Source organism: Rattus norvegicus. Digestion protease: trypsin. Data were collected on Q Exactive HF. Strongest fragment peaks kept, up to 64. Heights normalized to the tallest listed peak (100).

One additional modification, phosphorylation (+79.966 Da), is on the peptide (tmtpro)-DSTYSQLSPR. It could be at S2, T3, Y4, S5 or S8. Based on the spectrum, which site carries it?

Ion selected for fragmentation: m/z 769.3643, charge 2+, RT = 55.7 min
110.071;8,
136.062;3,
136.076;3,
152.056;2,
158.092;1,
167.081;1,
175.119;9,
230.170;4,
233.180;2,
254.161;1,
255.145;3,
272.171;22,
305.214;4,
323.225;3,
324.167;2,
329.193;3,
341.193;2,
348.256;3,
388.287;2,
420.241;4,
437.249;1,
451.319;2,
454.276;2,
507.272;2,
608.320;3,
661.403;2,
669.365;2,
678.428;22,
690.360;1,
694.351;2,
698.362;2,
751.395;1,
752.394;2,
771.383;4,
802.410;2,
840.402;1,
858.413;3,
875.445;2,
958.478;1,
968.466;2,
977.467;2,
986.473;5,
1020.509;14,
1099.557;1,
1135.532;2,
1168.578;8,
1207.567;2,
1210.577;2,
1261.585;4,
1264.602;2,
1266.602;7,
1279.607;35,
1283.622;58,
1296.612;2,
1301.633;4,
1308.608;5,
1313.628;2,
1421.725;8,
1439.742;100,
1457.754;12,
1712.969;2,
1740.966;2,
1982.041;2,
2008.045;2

The site of modification is S8; the peptide is (tmtpro)-DSTYSQLS(ph)PR. There is a fit between b(5) at 858.413, b(6) at 986.473 and b(7) at 1099.557 and S8, and none between b(5) at 858.413, b(6) at 986.473 and b(7) at 1099.557 and S5. Modification at S8 explains b(4) at 771.383, b(5) at 858.413 and b(6) at 986.473; modification at Y4 does not. The assignment to S8 agrees with b(4) at 771.383, b(5) at 858.413 and b(6) at 986.473, while the assignment to T3 does not.

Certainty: high, 99%
Peak labels:
m/z 136.076: immonium Y
m/z 158.092: y(1)-17
m/z 175.119: y(1)
m/z 254.161: y(2)-18
m/z 255.145: y(2)-17
m/z 272.171: y(2)
m/z 305.214: tag ion
m/z 341.193: y(3)-98
m/z 420.241: b(1)
m/z 454.276: y(4)-98
m/z 507.272: b(2)
m/z 608.320: b(3)
m/z 669.365: y(6)-98
m/z 771.383: b(4)
m/z 840.402: b(5)-18
m/z 858.413: b(5)
m/z 958.478: a(6)
m/z 968.466: b(6)-18
m/z 986.473: b(6)
m/z 1020.509: y(9)-98
m/z 1099.557: b(7)
m/z 1168.578: b(8)-98